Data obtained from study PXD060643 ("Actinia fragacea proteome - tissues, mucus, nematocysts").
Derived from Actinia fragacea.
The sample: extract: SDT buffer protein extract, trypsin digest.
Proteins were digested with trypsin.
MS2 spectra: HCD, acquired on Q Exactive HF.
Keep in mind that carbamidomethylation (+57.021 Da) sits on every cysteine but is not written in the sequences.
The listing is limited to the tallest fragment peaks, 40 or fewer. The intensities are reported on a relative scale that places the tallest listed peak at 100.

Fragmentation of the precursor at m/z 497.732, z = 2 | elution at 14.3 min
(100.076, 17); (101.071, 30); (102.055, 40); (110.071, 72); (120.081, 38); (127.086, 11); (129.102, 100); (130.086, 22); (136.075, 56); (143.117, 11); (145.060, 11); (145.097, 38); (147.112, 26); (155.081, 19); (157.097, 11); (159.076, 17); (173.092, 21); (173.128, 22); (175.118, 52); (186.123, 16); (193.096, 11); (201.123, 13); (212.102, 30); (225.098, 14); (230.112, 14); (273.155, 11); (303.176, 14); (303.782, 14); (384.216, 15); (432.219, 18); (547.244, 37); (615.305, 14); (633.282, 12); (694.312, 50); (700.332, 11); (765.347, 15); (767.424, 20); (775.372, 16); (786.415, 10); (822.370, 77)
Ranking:
1) ATGAFDEQR [0.99]
Chemical formula: C41H63N13O16
Monoisotopic mass: 993.4516 Da
From protein: Leucine zipper transcription factor-like protein 1 (LOC116298142, A0A6P8IBW7)
Residues: 178-186
Observed mass: 993.449 Da
Explained peaks: 822.370 y7; 175.118 y1; 694.312 y5; 102.055 imm(E); 120.081 imm(F); 145.097 a2; 547.244 y4; 212.102 b3-H2O; 101.071 imm(Q); 173.092 b2; 155.081 b2-H2O; 432.219 y3; 159.076 int(TG); 765.347 y6; 303.176 y2; 230.112 b3